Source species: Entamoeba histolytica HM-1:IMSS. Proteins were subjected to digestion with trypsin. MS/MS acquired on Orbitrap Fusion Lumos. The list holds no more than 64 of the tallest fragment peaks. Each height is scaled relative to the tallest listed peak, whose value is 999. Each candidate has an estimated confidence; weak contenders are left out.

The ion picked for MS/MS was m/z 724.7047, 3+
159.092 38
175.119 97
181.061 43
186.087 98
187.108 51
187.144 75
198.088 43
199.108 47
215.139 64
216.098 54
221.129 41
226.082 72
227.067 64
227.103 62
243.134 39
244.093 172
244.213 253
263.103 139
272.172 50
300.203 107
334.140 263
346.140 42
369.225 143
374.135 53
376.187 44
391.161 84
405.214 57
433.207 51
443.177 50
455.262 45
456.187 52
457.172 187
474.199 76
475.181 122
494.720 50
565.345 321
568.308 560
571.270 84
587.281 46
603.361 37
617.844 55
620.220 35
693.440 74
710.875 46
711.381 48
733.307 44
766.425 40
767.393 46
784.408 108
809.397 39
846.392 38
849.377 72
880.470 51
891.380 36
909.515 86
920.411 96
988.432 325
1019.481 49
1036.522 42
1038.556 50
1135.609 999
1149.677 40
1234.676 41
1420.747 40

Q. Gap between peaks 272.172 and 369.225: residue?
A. Observed difference: 97.053. Matching residue: proline (P). Residue mass: 97.053.

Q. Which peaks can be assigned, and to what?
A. y(1) +R at 175.12, y(2) +P at 272.17, y(3) +P at 369.23, y(5) +PV at 565.35, y(6) +K at 693.44, y(8) +SE at 909.52, y(8)^2 at 455.26, y(9) +E at 1038.56, y(10) +P at 1135.61, y(10)^2 at 568.31, y(11) +V at 1234.68, y(11)^2 at 617.84, y(13) +DA at 1420.75, y(13)^2 at 710.88, y(14)^2 +F at 784.41, b(2) +QD at 244.09, b(3) +F at 391.16, b(2)-H2O at 226.08, b(2)-NH3 at 227.07, b(3)-NH3 at 374.14, b(4)-H2O at 474.20, b(4)-NH3 at 475.18, b(5)-H2O at 587.28, b(7)-H2O at 849.38, b(8)-H2O at 920.41, b(9)-H2O at 1019.48, a(2) at 216.10, int. TI-CO at 187.14, int. PE-CO at 199.11, int. TI at 215.14, int. PE at 227.10, int. DF at 263.10, int. FDA at 334.14, int. IFD at 376.19, int. FDAV at 433.21, int. PESE at 443.18, int. PESEK at 571.27, y(13)^2 iso1 at 711.38

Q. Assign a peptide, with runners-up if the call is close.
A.
  QDFTIFDAVPESEKPVPPR [confident, 99%]

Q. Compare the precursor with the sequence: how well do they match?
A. Compared with the calculated m/z (724.7039), the error amounts to +1.1 ppm.

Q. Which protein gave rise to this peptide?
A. Serine/threonine-protein phosphatase (EHI_147500, C4M6M6), residues 279 to 297.

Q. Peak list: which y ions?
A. y1, y2, y3, y5, y6, y8, y9, y10, y11, y13 and y14.